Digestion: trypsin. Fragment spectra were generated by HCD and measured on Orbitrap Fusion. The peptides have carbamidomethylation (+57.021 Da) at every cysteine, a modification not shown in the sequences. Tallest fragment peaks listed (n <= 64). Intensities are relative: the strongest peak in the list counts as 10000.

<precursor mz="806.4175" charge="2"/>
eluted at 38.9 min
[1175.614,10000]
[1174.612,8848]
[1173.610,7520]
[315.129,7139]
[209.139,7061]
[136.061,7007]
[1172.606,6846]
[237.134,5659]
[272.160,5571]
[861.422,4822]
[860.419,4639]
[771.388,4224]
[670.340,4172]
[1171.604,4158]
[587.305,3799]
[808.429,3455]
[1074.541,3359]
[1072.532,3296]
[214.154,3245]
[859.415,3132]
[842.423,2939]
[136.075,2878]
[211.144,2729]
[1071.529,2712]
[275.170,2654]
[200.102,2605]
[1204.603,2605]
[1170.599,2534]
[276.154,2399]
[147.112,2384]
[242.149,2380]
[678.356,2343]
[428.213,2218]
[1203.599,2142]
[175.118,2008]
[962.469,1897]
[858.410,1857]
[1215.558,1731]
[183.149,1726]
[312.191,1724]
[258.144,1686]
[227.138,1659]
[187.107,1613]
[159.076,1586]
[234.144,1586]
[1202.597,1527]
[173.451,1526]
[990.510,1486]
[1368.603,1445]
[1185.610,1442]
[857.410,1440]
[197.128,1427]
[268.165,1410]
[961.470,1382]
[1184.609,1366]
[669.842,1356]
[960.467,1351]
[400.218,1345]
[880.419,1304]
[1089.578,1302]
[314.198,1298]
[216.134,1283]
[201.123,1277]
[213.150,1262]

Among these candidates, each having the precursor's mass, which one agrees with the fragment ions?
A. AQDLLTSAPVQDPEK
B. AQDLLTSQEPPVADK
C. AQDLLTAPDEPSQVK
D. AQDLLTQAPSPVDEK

D, which is AQDLLTQAPSPVDEK. Matched b and y ions: 7 for A, 6 for B, 6 for C and 10 for D.

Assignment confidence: firm
Interpreted peaks: {"147.112": "y1", "276.154": "y2", "587.305": "y5", "771.388": "y7", "842.423": "y8", "1071.529": "y10", "1184.609": "y11", "200.102": "b2", "315.129": "b3", "428.213": "b4", "258.144": "y2-H2O", "400.218": "a4", "1072.532": "y10 isotope", "1185.610": "y11 isotope"}